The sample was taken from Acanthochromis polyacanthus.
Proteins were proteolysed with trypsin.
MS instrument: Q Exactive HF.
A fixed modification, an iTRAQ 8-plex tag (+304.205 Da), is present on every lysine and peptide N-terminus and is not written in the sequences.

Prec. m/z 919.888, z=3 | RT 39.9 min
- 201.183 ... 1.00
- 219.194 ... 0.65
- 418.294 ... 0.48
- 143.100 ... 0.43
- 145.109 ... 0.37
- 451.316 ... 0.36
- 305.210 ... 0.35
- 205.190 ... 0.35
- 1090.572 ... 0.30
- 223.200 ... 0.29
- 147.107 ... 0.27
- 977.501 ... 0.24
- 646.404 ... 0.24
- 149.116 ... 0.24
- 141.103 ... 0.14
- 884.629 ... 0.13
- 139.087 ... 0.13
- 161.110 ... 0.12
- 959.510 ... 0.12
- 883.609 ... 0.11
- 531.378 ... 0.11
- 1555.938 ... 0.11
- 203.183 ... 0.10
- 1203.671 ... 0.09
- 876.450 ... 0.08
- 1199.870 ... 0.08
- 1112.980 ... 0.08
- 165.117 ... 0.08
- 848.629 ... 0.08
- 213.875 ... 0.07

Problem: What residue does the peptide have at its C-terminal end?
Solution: Lysine [K].

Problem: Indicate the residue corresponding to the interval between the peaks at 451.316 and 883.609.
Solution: With a residue mass of 432.300, lysine (K) with an iTRAQ 8-plex tag matches the gap of 432.293.

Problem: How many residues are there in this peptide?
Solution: The peptide is 16 residues long.

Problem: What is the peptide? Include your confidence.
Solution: ILDDDTIITTLENLKK
ID confidence: almost certain
Next best: nothing close

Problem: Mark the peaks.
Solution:
451.316,y1
883.609,y2
418.294,b1
531.378,b2
646.404,b3
876.450,b5
977.501,b6
1203.671,b8
305.210,tag ion

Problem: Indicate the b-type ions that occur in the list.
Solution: b1, b2, b3, b5, b6 and b8.